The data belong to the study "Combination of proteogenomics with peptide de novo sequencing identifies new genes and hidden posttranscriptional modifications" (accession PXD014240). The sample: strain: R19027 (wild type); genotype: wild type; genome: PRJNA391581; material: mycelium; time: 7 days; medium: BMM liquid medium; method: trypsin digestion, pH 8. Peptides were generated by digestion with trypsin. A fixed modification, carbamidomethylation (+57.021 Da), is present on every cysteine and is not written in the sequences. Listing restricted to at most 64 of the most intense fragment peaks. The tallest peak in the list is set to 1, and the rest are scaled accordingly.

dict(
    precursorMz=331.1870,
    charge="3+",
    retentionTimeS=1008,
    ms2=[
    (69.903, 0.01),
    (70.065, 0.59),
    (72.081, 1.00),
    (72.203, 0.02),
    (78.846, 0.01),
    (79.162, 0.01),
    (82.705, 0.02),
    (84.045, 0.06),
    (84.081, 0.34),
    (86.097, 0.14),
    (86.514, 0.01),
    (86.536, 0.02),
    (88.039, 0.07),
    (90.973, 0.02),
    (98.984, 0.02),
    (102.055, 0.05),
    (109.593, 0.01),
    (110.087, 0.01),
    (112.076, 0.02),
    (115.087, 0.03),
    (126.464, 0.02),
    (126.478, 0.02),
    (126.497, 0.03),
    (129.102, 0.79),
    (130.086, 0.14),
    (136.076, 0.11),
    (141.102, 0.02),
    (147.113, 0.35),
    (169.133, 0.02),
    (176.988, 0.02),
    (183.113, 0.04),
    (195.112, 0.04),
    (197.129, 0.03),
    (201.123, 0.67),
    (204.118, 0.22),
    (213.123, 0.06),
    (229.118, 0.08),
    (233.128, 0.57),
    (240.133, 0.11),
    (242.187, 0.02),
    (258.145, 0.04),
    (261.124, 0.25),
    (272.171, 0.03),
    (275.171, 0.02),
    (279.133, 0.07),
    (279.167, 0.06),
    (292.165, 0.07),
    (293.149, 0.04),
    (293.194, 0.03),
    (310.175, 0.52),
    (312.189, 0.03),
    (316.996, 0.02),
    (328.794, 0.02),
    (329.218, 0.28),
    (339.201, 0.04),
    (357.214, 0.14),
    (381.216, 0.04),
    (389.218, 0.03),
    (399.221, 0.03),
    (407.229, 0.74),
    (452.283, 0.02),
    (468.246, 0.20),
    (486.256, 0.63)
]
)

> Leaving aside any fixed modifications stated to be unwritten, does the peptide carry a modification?
No modification to report.

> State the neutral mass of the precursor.
In daltons, 990.539, from (m/z − 1.00728) × 3.

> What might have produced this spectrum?
DIKEVPYK
Conf.: 99%
Close rivals: n/a

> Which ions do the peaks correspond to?
147.113 [y1+], 310.175 [y2+], 407.229 [y3+], 204.118 [y3++], 229.118 [b2+], 357.214 [b3+], 486.256 [b4+], 129.102 [y1-H2O+], 130.086 [y1-NH3+], 292.165 [y2-H2O+], 293.149 [y2-NH3+], 389.218 [y3-H2O+], 339.201 [b3-H2O+], 468.246 [b4-H2O+], 88.039 [a1+], 201.123 [a2+], 329.218 [a3+], 169.133 [VP-CO internal], 197.129 [VP internal], 233.128 [PY-CO internal], 240.133 [KE-H2O internal], 242.187 [IK internal], 258.145 [KE internal], 261.124 [PY internal], 70.065 [P immonium], 72.081 [V immonium], 84.045 [E-H2O immonium], 84.081 [K-NH3 immonium], 86.097 [L/I immonium], 102.055 [E immonium], 136.076 [Y immonium]

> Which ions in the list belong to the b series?
b2, b3 and b4.

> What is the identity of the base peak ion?
For m/z 72.081, the assignment is V immonium: the immonium ion of valine.

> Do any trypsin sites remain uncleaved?
Count: 1. Location: after K3.

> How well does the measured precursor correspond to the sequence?
Calculated m/z 331.1868 implies an error of +0.6 ppm.